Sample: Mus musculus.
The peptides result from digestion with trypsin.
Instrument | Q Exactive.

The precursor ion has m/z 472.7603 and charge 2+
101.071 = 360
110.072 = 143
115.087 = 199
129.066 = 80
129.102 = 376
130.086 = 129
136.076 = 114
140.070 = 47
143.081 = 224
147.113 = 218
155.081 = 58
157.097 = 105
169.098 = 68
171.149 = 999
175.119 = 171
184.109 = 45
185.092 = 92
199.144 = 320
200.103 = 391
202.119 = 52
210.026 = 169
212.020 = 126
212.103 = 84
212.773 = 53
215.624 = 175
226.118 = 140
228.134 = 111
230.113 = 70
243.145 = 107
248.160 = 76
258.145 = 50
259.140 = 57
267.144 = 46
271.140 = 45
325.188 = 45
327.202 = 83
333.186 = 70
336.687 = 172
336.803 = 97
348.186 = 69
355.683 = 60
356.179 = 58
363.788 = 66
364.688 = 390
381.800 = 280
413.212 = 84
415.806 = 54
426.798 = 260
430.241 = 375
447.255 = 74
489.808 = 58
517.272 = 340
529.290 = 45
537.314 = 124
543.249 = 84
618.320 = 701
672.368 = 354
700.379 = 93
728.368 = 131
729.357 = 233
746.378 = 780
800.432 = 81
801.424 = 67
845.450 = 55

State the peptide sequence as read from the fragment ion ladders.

A neutral mass of 943.506 Da follows from the precursor at m/z 472.7603 with charge 2+.

y series read C-terminus first; origin at water plus a proton (19.018):
y1 175.119: +156.101 = R
y3 333.186: +158.067 = possibly A + S, or G + T (order not shown)
y4 430.241: +97.055 = P
y5 517.272: +87.031 = S
y6 618.320: +101.048 = T
y7 746.378: +128.058 = Q
y8 845.450: +99.072 = V
Step from the last y ion to MH+: 99.06 = V

With a proton (1.007) as the starting point, the b ladder from the N-terminus reads:
b2 199.144: +198.137 = a gap consistent with V + V
b3 327.202: +128.058 = Q

From these steps alone: VVQTSP<gap 158.067>R.

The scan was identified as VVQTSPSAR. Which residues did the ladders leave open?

SA weighs 158.069, for the gap of 158.067.
Total: 943.509 Da calculated, 943.506 Da from the precursor.

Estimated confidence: 0.99
Interpreted peaks: a2 171.149, y7 746.378, y6 618.320, y7-18(2+) 364.688, y4 430.241, imm(Q) 101.071, y5 517.272, b2 199.144, y7-17 729.357, y4(2+) 215.624, y1 175.119, y7-18 728.368, internal-VQ 228.134, internal-SP-28 157.097, internal-SP 185.092, internal-QT-18 212.103, y4-17 413.212, b3 327.202, y3 333.186, internal-QT 230.113, y5(2+) 259.140, y8 845.450, internal-QT-28 202.119